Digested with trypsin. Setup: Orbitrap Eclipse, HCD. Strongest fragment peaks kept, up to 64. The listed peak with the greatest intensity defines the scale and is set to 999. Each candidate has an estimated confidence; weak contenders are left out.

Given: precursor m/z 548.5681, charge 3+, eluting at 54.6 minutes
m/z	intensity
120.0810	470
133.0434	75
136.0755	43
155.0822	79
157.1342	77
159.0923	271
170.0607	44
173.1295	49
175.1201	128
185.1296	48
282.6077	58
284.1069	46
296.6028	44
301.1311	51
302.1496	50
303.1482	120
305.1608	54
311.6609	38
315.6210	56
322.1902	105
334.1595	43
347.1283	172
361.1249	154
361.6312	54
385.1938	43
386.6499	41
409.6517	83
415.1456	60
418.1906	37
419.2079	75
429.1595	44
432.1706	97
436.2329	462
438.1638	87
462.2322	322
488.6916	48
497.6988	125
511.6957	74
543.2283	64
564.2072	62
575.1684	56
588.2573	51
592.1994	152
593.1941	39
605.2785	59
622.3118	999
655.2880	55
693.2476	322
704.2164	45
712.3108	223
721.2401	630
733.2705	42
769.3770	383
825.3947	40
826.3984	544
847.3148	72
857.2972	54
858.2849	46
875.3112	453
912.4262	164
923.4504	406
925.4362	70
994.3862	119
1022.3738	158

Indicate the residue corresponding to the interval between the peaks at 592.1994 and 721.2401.
The gap is 129.0407, which matches glutamate (E), residue mass 129.0426.

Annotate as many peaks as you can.
y1+ +R at 175.1201 | y2+ +F at 322.1902 | y3+ +N at 436.2329 | y4+ +W at 622.3118 | y4++ at 311.6609 | y5+ +F at 769.3770 | y5++ at 385.1938 | y6+ +G at 826.3984 | y7+ +P at 923.4504 | y7++ at 462.2322 | b3+ +C[+57.0215]DR at 432.1706 | b4+ +C[+57.0215] at 592.1994 | b4++ at 296.6028 | b5+ +E at 721.2401 | b5++ at 361.1249 | b6++ +P at 409.6517 | b7+ +G at 875.3112 | b7++ at 438.1638 | b8+ +F at 1022.3738 | b8++ at 511.6957 | y2-NH3+ at 305.1608 | y3-NH3+ at 419.2079 | y4-NH3+ at 605.2785 | y4-NH3++ at 303.1482 | b3-NH3+ at 415.1456 | b4-NH3+ at 575.1684 | b5-NH3+ at 704.2164 | b7-H2O+ at 857.2972 | b7-NH3+ at 858.2849 | b7-H2O++ at 429.1595 | a1+ at 133.0434 | a4+ at 564.2072 | a5+ at 693.2476 | a8+ at 994.3862 | internal-PG at 155.0822 | internal-WN at 301.1311 | internal-PGF at 302.1496 | immonium F at 120.0810 | immonium W at 159.0923

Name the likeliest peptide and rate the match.
C[+57.0215]DRC[+57.0215]EPGFWNFR (confidence 0.99)

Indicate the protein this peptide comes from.
Agrin (AGRN, O00468), residues 823 to 834.